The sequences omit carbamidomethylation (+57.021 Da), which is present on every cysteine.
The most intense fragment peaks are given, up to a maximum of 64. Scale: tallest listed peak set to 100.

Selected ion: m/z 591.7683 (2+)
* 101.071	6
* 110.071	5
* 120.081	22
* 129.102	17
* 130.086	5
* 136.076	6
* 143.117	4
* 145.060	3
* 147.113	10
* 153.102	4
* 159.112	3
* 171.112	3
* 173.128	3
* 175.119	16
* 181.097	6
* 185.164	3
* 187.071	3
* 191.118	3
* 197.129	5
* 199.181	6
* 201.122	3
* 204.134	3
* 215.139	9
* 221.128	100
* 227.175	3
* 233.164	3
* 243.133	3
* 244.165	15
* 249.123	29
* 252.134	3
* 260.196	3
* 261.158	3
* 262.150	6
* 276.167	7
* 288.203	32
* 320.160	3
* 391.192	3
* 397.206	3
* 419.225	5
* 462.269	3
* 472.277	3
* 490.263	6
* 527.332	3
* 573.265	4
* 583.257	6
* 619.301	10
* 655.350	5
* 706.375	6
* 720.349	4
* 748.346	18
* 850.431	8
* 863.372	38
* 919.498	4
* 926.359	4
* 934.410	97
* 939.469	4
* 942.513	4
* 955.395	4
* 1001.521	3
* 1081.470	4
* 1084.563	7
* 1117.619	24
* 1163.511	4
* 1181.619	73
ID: TFADEESDIR
P(correct): 99%
PTMs: none
Elemental formula: C49H75N13O21
Calculated mass: 1181.5200 Da
Explained intensity: 54%
Bonds covered: 8 of 9
Order not shown by the fragments: S7-D8
Peak assignments: 120.081 is Imm-F; 175.119 is y1; 187.071 is int(AD); 221.128 is a2; 249.123 is b2; 288.203 is y2; 320.160 is b3; 490.263 is y4; 583.257 is precursor-NH3 2+; 619.301 is y5; 748.346 is y6; 863.372 is y7; 934.410 is y8; 1081.470 is y9

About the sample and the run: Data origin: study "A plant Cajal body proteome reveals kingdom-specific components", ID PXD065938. The sample originates from Nicotiana benthamiana. Experimental condition: material: leaf nuclear fractions and isolated Cajal bodies; extract: fluorescence-activated sorted nuclei and particles, crosslink reversed; method: label-free, Orbitrap Exploris 480, top20 HCD; pooled peak list. The peptides come from proteins digested with trypsin. The software merged each recognised isotope cluster into one peak at charge 1.